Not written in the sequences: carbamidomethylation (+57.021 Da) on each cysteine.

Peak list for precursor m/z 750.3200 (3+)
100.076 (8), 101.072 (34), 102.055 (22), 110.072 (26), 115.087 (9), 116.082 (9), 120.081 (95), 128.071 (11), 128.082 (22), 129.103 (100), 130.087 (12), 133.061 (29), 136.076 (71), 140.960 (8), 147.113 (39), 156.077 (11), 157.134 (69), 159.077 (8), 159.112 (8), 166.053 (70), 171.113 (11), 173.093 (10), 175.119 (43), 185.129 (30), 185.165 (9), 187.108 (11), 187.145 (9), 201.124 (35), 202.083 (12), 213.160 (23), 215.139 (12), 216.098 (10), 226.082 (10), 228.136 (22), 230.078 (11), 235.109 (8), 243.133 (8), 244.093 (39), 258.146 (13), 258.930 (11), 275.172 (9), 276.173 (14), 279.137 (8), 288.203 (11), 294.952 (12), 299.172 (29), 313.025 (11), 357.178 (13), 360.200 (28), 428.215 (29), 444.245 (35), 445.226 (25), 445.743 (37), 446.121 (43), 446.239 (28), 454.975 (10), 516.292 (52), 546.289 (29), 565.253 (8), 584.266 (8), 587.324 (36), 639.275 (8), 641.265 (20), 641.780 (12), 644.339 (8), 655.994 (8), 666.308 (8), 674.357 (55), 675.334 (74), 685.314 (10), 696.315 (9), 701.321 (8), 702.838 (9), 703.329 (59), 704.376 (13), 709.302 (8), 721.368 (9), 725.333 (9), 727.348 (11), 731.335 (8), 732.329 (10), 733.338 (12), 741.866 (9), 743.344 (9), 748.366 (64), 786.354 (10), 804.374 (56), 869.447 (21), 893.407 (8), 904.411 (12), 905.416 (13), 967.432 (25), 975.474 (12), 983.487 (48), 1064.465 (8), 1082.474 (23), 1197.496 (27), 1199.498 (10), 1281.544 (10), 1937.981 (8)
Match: FKGPGDTSN(+0.98)FDDYEEEEIR (0.70); or FKGPGDTSNFDDYEEEEIR via the M+1 peak (0.30)
Deamidation and a 13C precursor both add about 1 Da.
Taxon: Homo sapiens
Marked peaks (top candidate): 102.055 -> Imm-E; 120.081 -> Imm-F; 136.076 -> Imm-Y; 175.119 -> y1; 276.173 -> b2; 288.203 -> y2; 546.289 -> y4; 675.334 -> y5; 703.329 -> b7; 786.354 -> y6-H2O; 804.374 -> y6; 905.416 -> b9; 967.432 -> y7; 1064.465 -> y8-H2O; 1082.474 -> y8; 1197.496 -> y9

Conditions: Sample species: Homo sapiens. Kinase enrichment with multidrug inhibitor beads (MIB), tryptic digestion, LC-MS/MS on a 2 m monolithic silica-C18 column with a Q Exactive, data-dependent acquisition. Sample details: extract: multidrug inhibitor bead kinase enrichment; method: 2 m monolithic silica-C18 column, Q Exactive. Enzyme used for proteolysis: trypsin. Fragmentation by HCD.